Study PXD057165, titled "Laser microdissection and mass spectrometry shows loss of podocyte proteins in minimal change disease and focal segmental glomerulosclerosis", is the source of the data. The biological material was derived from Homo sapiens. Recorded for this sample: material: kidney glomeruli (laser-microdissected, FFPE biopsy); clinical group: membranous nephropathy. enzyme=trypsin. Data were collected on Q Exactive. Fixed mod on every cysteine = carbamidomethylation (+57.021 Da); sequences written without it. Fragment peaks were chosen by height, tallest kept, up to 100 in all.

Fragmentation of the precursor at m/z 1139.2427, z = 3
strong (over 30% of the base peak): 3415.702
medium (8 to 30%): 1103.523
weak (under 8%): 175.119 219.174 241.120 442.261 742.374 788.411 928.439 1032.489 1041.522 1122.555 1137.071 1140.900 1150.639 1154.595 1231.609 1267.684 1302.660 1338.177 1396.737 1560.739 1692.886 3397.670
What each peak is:
| m/z | ion |
|---|---|
| 175.119 | y1 +R |
| 788.411 | y6 |
| 1032.489 | y8 +ED |
| 1103.523 | y9 +A |
| 1231.609 | y10 +K |
| 1302.660 | y11 +A |
| 1560.739 | y13 +EE |
| 742.374 | b6 |
| 928.439 | b8 +AD |
| 1041.522 | b9 +L |
| 1154.595 | b10 +L |
| 1267.684 | b11 +I |
| 1122.555 | y19-H2O++ |
| 3415.702 | prec |
Possible sequences:
  LRDLEDADLLIQLEAFEEAKAEDEEELLR: 0.90
Modified residues: none; Molecular formula: C148H239N37O55; Calculated mass: 3414.7042 Da; Error: +0.6 ppm; Explained intensity: 88%; Cleavages seen: 12 of 28; Source protein: Inverted formin-2 (INF2, Q27J81); Species: Homo sapiens; Neutral mass: 3414.706 Da